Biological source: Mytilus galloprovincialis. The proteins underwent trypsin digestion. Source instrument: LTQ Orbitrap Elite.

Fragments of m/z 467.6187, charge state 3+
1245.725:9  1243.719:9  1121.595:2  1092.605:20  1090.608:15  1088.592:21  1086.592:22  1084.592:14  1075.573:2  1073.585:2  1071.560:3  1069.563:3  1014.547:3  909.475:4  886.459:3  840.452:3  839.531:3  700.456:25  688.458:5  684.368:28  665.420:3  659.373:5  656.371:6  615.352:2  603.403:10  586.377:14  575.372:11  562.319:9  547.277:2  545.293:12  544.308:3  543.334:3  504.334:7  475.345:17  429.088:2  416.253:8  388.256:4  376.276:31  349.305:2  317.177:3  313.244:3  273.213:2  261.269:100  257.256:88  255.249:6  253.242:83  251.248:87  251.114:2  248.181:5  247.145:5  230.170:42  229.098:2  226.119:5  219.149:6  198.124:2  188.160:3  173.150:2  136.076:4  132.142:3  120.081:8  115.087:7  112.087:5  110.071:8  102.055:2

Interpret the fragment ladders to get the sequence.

The precursor is at m/z 467.6187, its charge is 3+, and its neutral mass is 1399.834 Da.

Beginning at water plus a proton (19.018), read the y ions from the C-terminus:
y1 376.276: +357.258 = K(+229.16)
y2 475.345: +99.069 = V
y3 603.403: +128.058 = Q
y4 700.456: +97.053 = P
From the end of the y ladder to the whole peptide (MH+): 700.39 = unidentified residues

b series, N-terminal end first, starting from the mass of a proton (1.007):
b1 416.253: +415.246 = W with the terminal +229.16
b2 545.293: +129.040 = E

Across the two ladders, b 545.293 to the complement of y 700.456: 156.10 = R

Result: [TMT6plex]-WERPQVK[TMT6plex], 1399.834 Da (calculated).

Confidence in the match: high, 99%
Fragment annotation: imm(E) 102.055 | imm(R-NH3) 112.087 | intact tag 230.170 | y1 376.276 | a1 388.256 | b1 416.253 | y2 475.345 | b2 545.293 | y3-NH3 586.377 | y3 603.403 | b3-NH3 684.368 | y4 700.456 | y5-NH3 839.531 | b5-NH3 909.475